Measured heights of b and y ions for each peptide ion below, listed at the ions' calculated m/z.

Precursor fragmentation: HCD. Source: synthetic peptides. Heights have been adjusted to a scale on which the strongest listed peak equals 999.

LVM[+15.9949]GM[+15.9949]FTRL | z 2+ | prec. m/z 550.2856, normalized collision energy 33
m/z: 132.102; height: 185; ion: y1
m/z: 213.160; height: 661; ion: b2
m/z: 288.203; height: 124; ion: y2
m/z: 360.195; height: 216; ion: b3
m/z: 389.251; height: 220; ion: y3
m/z: 444.209; height: 270; ion: y7²⁺
m/z: 493.744; height: 155; ion: y8²⁺
m/z: 536.319; height: 318; ion: y4
m/z: 683.354; height: 150; ion: y5
m/z: 740.376; height: 999; ion: y6
m/z: 887.411; height: 953; ion: y7
m/z: 986.480; height: 138; ion: y8

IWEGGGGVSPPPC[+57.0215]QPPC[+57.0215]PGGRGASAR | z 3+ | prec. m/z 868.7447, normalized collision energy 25
m/z: 175.119; height: 26; ion: y1
m/z: 300.171; height: 590; ion: b2
m/z: 429.213; height: 183; ion: b3
m/z: 486.235; height: 54; ion: b4
m/z: 543.256; height: 53; ion: b5
m/z: 543.267; height: 53; ion: y11²⁺
m/z: 591.793; height: 413; ion: y12²⁺
m/z: 600.278; height: 50; ion: b6
m/z: 655.823; height: 43; ion: y13²⁺
m/z: 657.299; height: 54; ion: b7
m/z: 756.367; height: 196; ion: b8
m/z: 784.364; height: 62; ion: y15²⁺
m/z: 832.891; height: 154; ion: y16²⁺
m/z: 843.400; height: 144; ion: b9
m/z: 881.417; height: 999; ion: y17²⁺
m/z: 924.933; height: 866; ion: y18²⁺
m/z: 974.467; height: 113; ion: y19²⁺
m/z: 1002.978; height: 127; ion: y20²⁺
m/z: 1031.489; height: 86; ion: y21²⁺
m/z: 1060.000; height: 111; ion: y22²⁺
m/z: 1088.510; height: 413; ion: y23²⁺
m/z: 1153.032; height: 426; ion: y24²⁺

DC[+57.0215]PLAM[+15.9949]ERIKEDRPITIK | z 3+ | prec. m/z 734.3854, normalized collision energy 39
m/z: 147.113; height: 999; ion: y1
m/z: 260.197; height: 186; ion: y2
m/z: 276.065; height: 692; ion: b2
m/z: 361.245; height: 133; ion: y3
m/z: 373.118; height: 72; ion: b3
m/z: 571.381; height: 223; ion: y5
m/z: 684.920; height: 183; ion: y11²⁺
m/z: 727.482; height: 476; ion: y6
m/z: 749.441; height: 181; ion: y12²⁺
m/z: 842.509; height: 296; ion: y7
m/z: 858.477; height: 236; ion: y14²⁺
m/z: 915.019; height: 146; ion: y15²⁺
m/z: 963.546; height: 177; ion: y16²⁺
m/z: 971.552; height: 177; ion: y8
m/z: 1099.647; height: 134; ion: y9
m/z: 1212.731; height: 74; ion: y10

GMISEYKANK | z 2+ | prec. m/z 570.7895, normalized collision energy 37
m/z: 147.113; height: 235; ion: y1
m/z: 189.069; height: 560; ion: b2
m/z: 261.156; height: 279; ion: y2
m/z: 302.153; height: 109; ion: b3
m/z: 332.193; height: 510; ion: y3
m/z: 389.185; height: 70; ion: b4
m/z: 420.217; height: 167; ion: y7²⁺
m/z: 460.288; height: 307; ion: y4
m/z: 476.759; height: 84; ion: y8²⁺
m/z: 518.228; height: 20; ion: b5
m/z: 623.351; height: 444; ion: y5
m/z: 752.394; height: 207; ion: y6
m/z: 839.426; height: 999; ion: y7
m/z: 952.510; height: 211; ion: y8

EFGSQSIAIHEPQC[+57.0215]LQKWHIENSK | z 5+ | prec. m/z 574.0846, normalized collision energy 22
m/z: 277.118; height: 120; ion: b2
m/z: 421.172; height: 39; ion: b4
m/z: 556.616; height: 187; ion: y13³⁺
m/z: 641.849; height: 63; ion: y10²⁺
m/z: 645.316; height: 212; ion: y15³⁺
m/z: 683.011; height: 177; ion: y16³⁺
m/z: 706.690; height: 814; ion: y17³⁺
m/z: 721.864; height: 80; ion: y11²⁺
m/z: 744.385; height: 999; ion: y18³⁺
m/z: 773.395; height: 563; ion: y19³⁺
m/z: 816.081; height: 105; ion: y20³⁺
m/z: 834.420; height: 87; ion: y13²⁺